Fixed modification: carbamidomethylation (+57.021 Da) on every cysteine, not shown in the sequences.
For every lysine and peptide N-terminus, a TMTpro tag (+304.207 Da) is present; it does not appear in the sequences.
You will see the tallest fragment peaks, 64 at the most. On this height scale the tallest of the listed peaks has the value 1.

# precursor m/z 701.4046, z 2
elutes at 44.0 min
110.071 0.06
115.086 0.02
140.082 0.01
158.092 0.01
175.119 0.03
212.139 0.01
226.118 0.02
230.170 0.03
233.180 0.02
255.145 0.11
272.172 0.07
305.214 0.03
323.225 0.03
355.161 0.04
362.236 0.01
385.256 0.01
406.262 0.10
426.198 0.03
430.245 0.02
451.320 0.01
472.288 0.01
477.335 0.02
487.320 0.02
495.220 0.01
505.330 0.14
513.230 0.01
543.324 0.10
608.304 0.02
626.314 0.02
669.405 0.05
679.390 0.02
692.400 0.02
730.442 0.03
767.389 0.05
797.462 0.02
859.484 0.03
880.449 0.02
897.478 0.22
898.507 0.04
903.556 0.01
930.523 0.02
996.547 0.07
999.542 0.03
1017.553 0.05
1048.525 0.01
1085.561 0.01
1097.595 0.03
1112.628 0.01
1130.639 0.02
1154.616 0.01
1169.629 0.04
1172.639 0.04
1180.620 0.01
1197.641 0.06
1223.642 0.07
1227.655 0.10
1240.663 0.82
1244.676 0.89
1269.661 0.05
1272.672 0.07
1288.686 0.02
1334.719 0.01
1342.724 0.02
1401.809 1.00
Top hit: TVPQEASLPR (prob. 99%)
Monoisotopic mass: 1400.7948 Da
Error: -0.1 ppm
Share of listed intensity explained: 45%
Bond coverage: 8 of 9
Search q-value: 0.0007
Protein: H(+)/Cl(-) exchange transporter 7 (Clcn7, P51799)
Organism: Rattus norvegicus
Termini: one end was not made by the enzyme
Residues the ladder does not order: P3-Q4
Fragment assignments:
* 158.092 = y(1)-NH3+
* 175.119 = y(1)+
* 255.145 = y(2)-NH3+
* 272.172 = y(2)+
* 305.214 = tag ion
* 355.161 = internal PQE
* 385.256 = y(3)+
* 406.262 = b(1)+
* 426.198 = internal PQEA
* 472.288 = y(4)+
* 477.335 = a(2)+
* 487.320 = b(2)-H2O+
* 505.330 = b(2)+
* 513.230 = internal PQEAS
* 543.324 = y(5)+
* 626.314 = internal PQEASL
* 692.400 = parent-H2O++
* 730.442 = b(4)+
* 859.484 = b(5)+
* 880.449 = y(8)-NH3+
* 897.478 = y(8)+
* 930.523 = b(6)+
* 996.547 = y(9)+
* 999.542 = b(7)-H2O+
* 1017.553 = b(7)+
* 1112.628 = b(8)-H2O+
* 1130.639 = b(8)+
* 1401.809 = parent+

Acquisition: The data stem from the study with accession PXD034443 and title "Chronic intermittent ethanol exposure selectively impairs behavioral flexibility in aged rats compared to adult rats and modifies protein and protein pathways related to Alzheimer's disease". In terms of species, the sample is from Rattus norvegicus. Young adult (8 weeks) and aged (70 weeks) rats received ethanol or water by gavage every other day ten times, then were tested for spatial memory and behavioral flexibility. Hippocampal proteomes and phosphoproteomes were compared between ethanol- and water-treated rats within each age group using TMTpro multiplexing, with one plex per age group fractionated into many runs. Sample details: material: hippocampus; time: aged (70 weeks old at start); tmt mix: ethanol gavage and water gavage rats; fraction: 19. The protease here was trypsin. Recorded on Q Exactive HF.